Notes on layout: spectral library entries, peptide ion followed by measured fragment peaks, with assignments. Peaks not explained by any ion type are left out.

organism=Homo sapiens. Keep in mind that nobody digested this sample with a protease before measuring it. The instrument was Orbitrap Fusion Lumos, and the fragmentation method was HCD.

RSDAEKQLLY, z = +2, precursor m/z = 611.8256
136.08 197 Imm-Y
182.08 138 y1+
199.18 215 int. LL-CO
214.15 104 int. QL-CO
227.18 246 int. LL
242.15 145 int. QL
295.17 231 y2+
355.23 61 int. QLL
359.17 213 b3+
399.20 656 b7-H2O++
408.20 402 b7++
430.20 131 b4+
455.74 305 b8-H2O++
456.24 243 b8-NH3++
464.75 999 b8++
483.33 92 int. KQLL
512.28 209 b9-H2O++
512.78 201 b9-NH3++
521.29 575 b9++
559.25 779 b5+
603.32 115 parent-NH3++
687.34 805 b6+
787.41 108 a7+
797.39 104 b7-H2O+
815.40 448 b7+
900.49 231 a8+
928.48 454 b8+
Confidence: firm, 99%

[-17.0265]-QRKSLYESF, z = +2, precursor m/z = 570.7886
120.08 379 Imm-F
136.08 999 Imm-Y
166.09 634 y1+
201.12 67 int. SL
217.08 109 int. ES
235.11 109 y2-H2O+
253.12 655 y2+
293.11 127 int. YE
444.73 226 b7++
479.24 186 b8-H2O++
488.25 353 b8++
561.78 197 parent-H2O++
596.35 170 b5+
731.42 164 a6+
759.41 498 b6+
860.46 166 a7+
888.46 852 b7+
957.47 127 b8-H2O+
975.48 126 b8+
Confidence: good, 95%

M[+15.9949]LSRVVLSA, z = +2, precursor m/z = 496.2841
159.08 94 y2-H2O+
177.09 719 y2+
233.13 218 a2+
290.17 88 y3+
302.17 272 b5++
351.70 252 b6++
464.29 291 parent-CH4SO++
504.26 113 b4+
603.33 342 b5+
638.40 109 b6-CH4SO+
702.40 999 b6+
731.44 293 y7+
751.48 212 b7-CH4SO+
787.49 302 a7+
815.48 855 b7+
902.51 93 b8+
Confidence: firm, 99%

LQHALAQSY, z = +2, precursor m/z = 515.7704
110.07 117 Imm-H
136.08 506 Imm-Y
182.08 999 y1+
200.10 109 int. AQ
209.10 135 int. HA
242.15 71 b2+
251.10 149 y2-H2O+
269.11 880 y2+
322.19 81 int. HAL
379.16 122 y3-H2O+
379.21 252 b3+
393.23 126 int. HALA
433.22 60 b4-NH3+
450.25 466 b4+
535.34 80 a5+
563.33 557 b5+
606.37 108 a6+
634.37 563 b6+
734.43 71 a7+
762.43 410 b7+
831.45 151 b8-H2O+
849.46 184 b8+
Confidence: firm, 99%

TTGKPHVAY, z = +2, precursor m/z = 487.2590
110.07 71 Imm-H
136.08 120 Imm-Y
143.12 68 int. VA-CO
159.08 121 int. TG
171.11 97 int. VA
175.11 738 a2+
182.08 441 y1+
185.09 108 b2-H2O+
186.12 224 int. GK
203.10 649 b2+
235.12 365 int. PH
253.12 535 y2+
311.67 177 b6++
334.19 139 int. PHV
352.20 117 b7-H2O++
361.20 291 b7++
386.21 72 y7++
387.72 103 b8-H2O++
396.72 221 b8++
405.22 165 int. PHVA
420.24 140 int. GKPH
436.73 220 y8++
478.26 77 parent-H2O++
586.30 598 y5+
604.32 67 b6-H2O+
622.33 589 b6+
721.40 321 b7+
771.42 999 y7+
792.44 101 b8+
872.46 213 y8+
Confidence: firm, 99%

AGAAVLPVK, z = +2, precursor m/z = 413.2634
115.09 105 int. AA-CO
129.07 289 b2+
129.10 168 y1-H2O+
130.09 103 y1-NH3+
143.08 111 int. AA
143.12 56 int. AV-CO
147.11 207 y1+
169.13 107 int. PV-CO
171.11 42 int. AV
197.13 123 int. PV
200.10 319 b3+
211.14 45 int. LP
242.15 81 int. AAV
243.14 97 a4+
246.18 47 y2+
271.14 96 b4+
299.17 76 int. GAAV
310.21 49 int. VLP
325.22 51 y3-H2O+
343.23 999 y3+
456.32 378 y4+
555.39 336 y5+
626.42 454 y6+
697.46 169 y7+
754.48 261 y8+
Confidence: firm, 99%